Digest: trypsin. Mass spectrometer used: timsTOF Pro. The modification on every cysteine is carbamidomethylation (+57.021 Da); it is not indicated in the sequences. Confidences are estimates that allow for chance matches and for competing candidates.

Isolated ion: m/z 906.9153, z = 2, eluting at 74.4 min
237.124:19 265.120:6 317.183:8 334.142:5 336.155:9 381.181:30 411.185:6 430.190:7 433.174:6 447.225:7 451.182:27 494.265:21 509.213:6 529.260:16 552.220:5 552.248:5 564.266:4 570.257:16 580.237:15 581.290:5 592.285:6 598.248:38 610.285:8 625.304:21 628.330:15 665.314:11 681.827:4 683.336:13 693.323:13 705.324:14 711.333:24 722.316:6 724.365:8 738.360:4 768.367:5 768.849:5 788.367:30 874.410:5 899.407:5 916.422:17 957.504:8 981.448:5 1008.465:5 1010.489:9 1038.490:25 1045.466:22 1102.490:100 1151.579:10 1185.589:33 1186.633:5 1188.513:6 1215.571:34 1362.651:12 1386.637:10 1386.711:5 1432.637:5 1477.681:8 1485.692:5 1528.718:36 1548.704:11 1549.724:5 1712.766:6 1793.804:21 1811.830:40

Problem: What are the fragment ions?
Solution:
- y3, 381.181
- y4, 494.265
- y5, 625.304
- y6, 788.367
- y7, 916.422
- y8, 1045.466
- y9, 1102.490
- y10, 1215.571
- y11, 1362.651
- y11 2+, 681.827
- y12, 1477.681
- y13, 1548.704
- b2, 265.120
- b3, 336.155
- b4, 451.182
- b5, 598.248
- b6, 711.333
- b7, 768.367
- b10, 1188.513
- b12, 1432.637
- y3-CH4SO, 317.183
- y6-CH4SO, 724.365
- y7-NH3, 899.407
- y9-CH4SO, 1038.490
- y10-CH4SO, 1151.579
- b4-H2O, 433.174
- b5-H2O, 580.237
- b6-H2O, 693.323
- a2, 237.124
- a5, 570.257
- a6, 683.336
- int ADF, 334.142
- int ADFL, 447.225

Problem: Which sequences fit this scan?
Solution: {"TYADFLGEQYMISM(ox)K": "very high"}
Apparently also in the isolation window: AETQVVPMPLSDIDAAR (2+, m/z 906.96): b4 430.190, b5 529.260, b6 628.330, y9 957.504, y11 1185.589